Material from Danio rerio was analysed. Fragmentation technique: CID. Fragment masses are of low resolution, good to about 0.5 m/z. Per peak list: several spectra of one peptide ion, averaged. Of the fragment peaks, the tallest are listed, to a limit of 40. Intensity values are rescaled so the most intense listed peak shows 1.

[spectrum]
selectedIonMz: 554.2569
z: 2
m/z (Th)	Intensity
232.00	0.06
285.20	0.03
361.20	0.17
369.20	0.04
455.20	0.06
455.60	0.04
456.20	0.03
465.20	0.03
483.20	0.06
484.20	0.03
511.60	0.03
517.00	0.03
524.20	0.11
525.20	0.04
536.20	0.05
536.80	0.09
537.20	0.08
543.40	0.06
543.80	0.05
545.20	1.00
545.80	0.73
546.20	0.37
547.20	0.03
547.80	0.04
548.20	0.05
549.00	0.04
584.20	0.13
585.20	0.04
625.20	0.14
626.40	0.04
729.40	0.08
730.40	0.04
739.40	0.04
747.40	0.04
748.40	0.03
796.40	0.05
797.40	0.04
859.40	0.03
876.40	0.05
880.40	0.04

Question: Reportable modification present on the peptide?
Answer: Yes, cyclisation to pyroglutamate on Q1.

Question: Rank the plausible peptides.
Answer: Q[-17.0265]SIGNTYEGR
Certainty: 99%

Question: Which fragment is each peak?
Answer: [(232.00, "y2"), (361.20, "y3"), (369.20, "b4"), (465.20, "b5-H2O"), (483.20, "b5"), (484.20, "b5 isotope"), (524.20, "y4"), (525.20, "y4 isotope"), (545.20, "p-H2O++"), (584.20, "b6"), (585.20, "b6 isotope"), (625.20, "y5"), (729.40, "b7-H2O"), (739.40, "y6"), (747.40, "b7"), (796.40, "y7"), (859.40, "b8-NH3"), (876.40, "b8")]

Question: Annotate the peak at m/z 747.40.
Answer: m/z 747.40 is identified as b7, representing the first 7 residues (QSIGNTY), charge 1+.